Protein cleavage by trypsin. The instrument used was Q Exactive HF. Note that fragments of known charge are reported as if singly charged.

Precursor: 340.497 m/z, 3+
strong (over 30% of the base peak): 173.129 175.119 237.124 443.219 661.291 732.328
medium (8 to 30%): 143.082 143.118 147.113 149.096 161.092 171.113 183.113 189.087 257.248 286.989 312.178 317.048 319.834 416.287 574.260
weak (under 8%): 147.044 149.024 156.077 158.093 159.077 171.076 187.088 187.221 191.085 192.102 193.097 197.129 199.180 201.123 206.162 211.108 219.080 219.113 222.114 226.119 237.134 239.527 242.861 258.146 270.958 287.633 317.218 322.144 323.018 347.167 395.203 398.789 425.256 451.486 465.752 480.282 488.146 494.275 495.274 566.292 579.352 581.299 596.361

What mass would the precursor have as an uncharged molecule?
It comes to 1018.469 Da, via (m/z − 1.00728) × 3.

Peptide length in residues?
Its length is 9 residues.

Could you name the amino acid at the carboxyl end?
Arginine (R)

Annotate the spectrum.
175.119: y1; 312.178: y2; 443.219: y3; 222.114: y3²⁺; 574.260: y4; 287.633: y4²⁺; 661.291: y5; 732.328: y6; 189.087: b2; 158.093: y1-NH3; 322.144: y5-H2O²⁺; 171.076: b2-H2O; 161.092: a2; 143.118: int(VA-CO); 159.077: int(AS); 171.113: int(VA); 173.129: int(TV-CO); 183.113: int(TV-H2O); 191.085: int(SM-CO); 201.123: int(TV); 219.080: int(SM); 258.146: int(VAS)

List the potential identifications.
{"STVASMMHR": "99%"}

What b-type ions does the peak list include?
b2.